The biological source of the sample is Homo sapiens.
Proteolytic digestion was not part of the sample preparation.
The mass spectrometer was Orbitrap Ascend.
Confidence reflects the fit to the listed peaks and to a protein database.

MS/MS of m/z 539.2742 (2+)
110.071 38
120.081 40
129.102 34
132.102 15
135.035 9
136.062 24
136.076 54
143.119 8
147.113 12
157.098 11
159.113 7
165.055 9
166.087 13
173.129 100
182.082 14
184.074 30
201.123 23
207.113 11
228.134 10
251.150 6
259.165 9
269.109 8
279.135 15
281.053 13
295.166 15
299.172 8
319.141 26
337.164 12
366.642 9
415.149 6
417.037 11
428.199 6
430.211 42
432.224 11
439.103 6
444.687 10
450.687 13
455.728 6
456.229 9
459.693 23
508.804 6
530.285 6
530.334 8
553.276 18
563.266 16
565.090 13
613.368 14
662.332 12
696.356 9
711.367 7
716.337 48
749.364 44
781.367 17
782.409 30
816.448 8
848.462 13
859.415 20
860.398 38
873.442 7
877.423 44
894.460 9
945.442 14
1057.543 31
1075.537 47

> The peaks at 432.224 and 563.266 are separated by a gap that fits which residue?
The gap equals 131.042 and corresponds to methionine (M), which has a residue mass of 131.040.

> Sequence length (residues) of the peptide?
9 amino acid residues.

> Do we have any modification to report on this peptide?
Nope.

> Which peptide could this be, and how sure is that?
TVQSVMLHY
Conf.: almost certain

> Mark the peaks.
- y1, 182.08
- y2, 319.14
- y3, 432.22
- y4, 563.27
- y5, 662.33
- y6, 749.36
- y7, 877.42
- b2, 201.12
- y7-18, 859.42
- y7-17, 860.40
- y7-18^2+, 430.21
- a2, 173.13
- immonium H, 110.07
- immonium Y, 136.08

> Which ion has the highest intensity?
The ion observed at m/z 173.129 is a2. It represents the first 2 residues (TV), charge 1+, minus CO.

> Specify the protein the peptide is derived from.
Transmembrane protein 94 (TMEM94, Q12767), residues 275 to 283.